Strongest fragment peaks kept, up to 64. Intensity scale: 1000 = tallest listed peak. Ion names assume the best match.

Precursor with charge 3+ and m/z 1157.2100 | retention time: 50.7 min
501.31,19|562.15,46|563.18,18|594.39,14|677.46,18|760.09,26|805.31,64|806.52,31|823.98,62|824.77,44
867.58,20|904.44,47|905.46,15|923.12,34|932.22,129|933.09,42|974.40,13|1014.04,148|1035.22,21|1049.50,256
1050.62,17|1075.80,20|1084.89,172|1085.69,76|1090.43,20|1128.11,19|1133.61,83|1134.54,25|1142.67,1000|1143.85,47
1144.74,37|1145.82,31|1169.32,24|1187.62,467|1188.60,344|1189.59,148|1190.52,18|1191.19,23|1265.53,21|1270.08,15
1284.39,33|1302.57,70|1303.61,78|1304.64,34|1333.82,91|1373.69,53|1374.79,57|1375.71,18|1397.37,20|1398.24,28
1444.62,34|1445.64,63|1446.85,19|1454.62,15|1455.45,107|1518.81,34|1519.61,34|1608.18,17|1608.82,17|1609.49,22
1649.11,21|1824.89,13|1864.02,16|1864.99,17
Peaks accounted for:
562.15: y4
805.31: y6
904.44: y7
1090.43: y8
1187.62: y9
1302.57: y10
1373.69: y11
1444.62: y12
501.31: b2
823.98: b12^2
932.22: b14^2
1084.89: b17^2
1518.81: b24^2
923.12: b14-H2O^2
1445.64: b23-H2O^2
563.18: y4 M+1
905.46: y7 M+1
1188.60: y9 M+1
Putative IDs:
1) [TMT6plex]-RDAANC[Carbamidomethyl]WTSLLESEYAADPWVQDQMQR (0.99)
Chemical formula: C146[13C]4H226N41[15N]O49S2
Calculated monoisotopic mass: 3468.6030 Da
Precursor mass error: +1.5 ppm
Matched intensity: 37%
Bond coverage: 12 of 26
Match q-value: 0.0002
Protein: NudC domain-containing protein 2 (NUDCD2, Q8WVJ2)
Precursor neutral mass: 3468.608 Da
Residues whose order the peaks leave open: R1-D2, A3-E12, S13-E14, Q22-D23, M25-R27

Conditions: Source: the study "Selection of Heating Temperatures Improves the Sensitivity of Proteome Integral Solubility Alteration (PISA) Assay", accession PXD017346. Source species: Homo sapiens. Sample conditions: material: cell line lysate. Digest: trypsin. Peptides were fragmented with CID and the spectra were recorded on Orbitrap Fusion. Fragment m/z values are accurate only to about 0.5.